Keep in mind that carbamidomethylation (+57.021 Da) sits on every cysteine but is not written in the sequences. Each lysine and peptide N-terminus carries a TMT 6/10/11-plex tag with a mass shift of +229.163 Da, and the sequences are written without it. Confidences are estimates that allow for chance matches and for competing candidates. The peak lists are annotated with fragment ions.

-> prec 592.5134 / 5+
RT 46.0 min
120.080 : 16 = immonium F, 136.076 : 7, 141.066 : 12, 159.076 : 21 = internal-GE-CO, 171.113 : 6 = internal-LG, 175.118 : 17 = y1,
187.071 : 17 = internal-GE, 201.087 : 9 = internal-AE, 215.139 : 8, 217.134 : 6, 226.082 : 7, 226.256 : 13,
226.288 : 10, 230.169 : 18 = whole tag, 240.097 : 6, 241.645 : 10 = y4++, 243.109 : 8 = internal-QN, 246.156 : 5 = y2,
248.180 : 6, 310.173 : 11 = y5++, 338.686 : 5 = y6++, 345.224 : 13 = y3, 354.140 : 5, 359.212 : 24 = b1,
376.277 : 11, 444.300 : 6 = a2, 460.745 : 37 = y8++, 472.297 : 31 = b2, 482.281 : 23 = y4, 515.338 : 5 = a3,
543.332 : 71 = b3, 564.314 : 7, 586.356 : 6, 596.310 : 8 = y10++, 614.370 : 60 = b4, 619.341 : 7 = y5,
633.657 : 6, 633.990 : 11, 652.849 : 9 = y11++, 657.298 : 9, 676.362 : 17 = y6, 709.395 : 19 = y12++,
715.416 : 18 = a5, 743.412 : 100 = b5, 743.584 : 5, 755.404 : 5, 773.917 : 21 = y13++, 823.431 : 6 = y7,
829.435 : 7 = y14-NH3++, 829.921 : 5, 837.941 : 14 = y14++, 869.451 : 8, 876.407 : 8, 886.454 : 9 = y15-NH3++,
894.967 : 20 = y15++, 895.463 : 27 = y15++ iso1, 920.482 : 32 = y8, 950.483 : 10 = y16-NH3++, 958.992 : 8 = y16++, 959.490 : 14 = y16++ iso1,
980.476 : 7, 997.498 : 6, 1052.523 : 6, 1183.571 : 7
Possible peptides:
#1 EIAAELGEQNQELIRDPFGHHVAR	high
Calculated mass: 2957.5311 Da; Bonds covered: 20 of 23; Protein: Nucleolar protein 9 (NOP9, Q86U38); Species: Homo sapiens; Observed mass: 2957.531 Da; Residues the ladder does not order: L6-E8, R15-D16

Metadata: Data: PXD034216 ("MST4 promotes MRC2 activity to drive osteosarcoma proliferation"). Source species: Homo sapiens. Sample conditions: strain: SaOS-2; material: osteosarcoma cells; tmt mix: MST4 overexpression and empty vector control, three replicates each. Digestion was done with trypsin. Instrument: Orbitrap Fusion, HCD.